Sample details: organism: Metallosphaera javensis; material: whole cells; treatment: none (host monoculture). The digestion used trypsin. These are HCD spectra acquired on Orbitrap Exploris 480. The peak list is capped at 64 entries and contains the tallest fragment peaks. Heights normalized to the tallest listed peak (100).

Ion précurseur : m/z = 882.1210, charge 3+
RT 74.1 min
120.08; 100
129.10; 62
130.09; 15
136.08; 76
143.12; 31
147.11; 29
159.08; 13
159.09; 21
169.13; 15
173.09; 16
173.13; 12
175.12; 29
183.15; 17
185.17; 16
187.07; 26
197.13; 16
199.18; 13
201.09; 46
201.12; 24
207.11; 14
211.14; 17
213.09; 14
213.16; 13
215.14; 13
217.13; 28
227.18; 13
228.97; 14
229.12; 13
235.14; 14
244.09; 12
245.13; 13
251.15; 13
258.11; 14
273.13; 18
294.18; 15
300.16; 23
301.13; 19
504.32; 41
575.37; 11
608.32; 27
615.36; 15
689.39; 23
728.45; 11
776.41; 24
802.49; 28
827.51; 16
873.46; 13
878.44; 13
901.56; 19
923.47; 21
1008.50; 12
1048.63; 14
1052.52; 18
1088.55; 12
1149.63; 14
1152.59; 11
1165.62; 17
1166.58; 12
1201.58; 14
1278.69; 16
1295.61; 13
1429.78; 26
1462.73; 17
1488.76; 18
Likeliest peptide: no peptide assigned